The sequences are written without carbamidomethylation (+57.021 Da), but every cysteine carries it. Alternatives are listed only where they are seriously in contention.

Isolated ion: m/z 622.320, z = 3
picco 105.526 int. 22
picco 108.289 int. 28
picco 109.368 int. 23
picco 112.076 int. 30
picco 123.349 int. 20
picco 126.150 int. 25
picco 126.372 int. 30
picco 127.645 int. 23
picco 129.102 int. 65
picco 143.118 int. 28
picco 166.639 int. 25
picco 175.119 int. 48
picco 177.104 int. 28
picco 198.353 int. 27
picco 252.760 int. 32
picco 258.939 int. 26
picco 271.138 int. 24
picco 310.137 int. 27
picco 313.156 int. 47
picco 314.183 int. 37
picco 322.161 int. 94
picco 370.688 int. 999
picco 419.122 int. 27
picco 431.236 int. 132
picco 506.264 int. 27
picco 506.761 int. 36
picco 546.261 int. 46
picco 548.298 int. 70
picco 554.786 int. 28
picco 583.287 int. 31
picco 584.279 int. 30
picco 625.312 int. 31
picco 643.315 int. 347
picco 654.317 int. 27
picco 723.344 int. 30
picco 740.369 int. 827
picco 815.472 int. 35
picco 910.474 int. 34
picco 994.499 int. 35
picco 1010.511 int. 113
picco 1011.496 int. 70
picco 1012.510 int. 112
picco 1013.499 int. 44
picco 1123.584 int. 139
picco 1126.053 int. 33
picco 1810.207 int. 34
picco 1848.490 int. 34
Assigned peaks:
- y(1)+ +R, 175.119
- y(7)+, 643.315
- y(7)++, 322.161
- y(8)+ +P, 740.369
- y(8)++, 370.688
- y(10)+ +GL, 910.474
- b(11)+, 1012.510
- b(11)++, 506.761
- y(7)-H2O++, 313.156
- y(8)-NH3+, 723.344
- b(11)-H2O+, 994.499
- b(12)-NH3++, 554.786
- internal KAN, 314.183
Hits: {"QALKANNTGGGLPAAGPGDR": "very likely"}
Monoisotopic mass: 1863.9551 Da
Intensity explained: 66%
Bond coverage: 5 of 19
Organism: Homo sapiens
Neutral mass: 1863.938 Da
Order taken from the database: Q1-G10, A14-D19

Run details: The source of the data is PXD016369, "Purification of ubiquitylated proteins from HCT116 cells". Source organism: Homo sapiens. The sample: strain: HCT116; material: cells; health: colon carcinoma; treatment: untreated; dose: 0 M; time: 0 min; extract: di-Gly peptide enrichment of TUBE-captured ubiquitylated proteins. Digestion enzyme: trypsin. Spectra from Q Exactive.